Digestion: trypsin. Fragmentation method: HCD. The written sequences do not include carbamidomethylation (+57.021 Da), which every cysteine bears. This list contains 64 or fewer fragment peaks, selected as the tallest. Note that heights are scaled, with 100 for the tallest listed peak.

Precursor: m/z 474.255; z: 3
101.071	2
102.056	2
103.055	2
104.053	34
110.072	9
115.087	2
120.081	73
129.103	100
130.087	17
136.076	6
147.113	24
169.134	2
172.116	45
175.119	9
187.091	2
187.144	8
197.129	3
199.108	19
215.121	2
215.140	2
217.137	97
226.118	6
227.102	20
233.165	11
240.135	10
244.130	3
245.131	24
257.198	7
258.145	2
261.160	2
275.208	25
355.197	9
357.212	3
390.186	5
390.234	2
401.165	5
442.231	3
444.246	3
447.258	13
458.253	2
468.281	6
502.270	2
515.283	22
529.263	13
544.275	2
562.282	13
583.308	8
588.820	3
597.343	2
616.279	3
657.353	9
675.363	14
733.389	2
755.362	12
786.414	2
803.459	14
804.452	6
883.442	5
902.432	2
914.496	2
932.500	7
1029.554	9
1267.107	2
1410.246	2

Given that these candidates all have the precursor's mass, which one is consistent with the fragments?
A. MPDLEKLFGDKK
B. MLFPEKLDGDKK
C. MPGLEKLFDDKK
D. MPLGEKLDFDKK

MLFPEKLDGDKK, option B.

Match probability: 0.99
Marked peaks:
129.10 y(1)-H2O
217.14 a(2)
120.08 F immonium
104.05 M immonium
275.21 y(2)
147.11 y(1)
245.13 b(2)
515.28 y(9) 2+
227.10 int. PE
199.11 int. PE-CO
130.09 y(1)-NH3
803.46 y(7)
675.36 y(6)
447.26 y(4)
562.28 y(5)
233.17 int. LF-CO
240.14 int. EK-H2O
355.20 int. PEK
1029.55 y(9)
657.35 y(6)-H2O
583.31 int. PEKLD
257.20 y(2)-H2O
932.50 y(8)
468.28 int. PEKL
401.17 int. LDGD
244.13 int. DK
588.82 y(10) 2+
357.21 int. KLD
914.50 y(8)-H2O
102.06 E immonium
258.15 int. EK
544.28 y(5)-H2O
390.23 y(3)
261.16 int. LF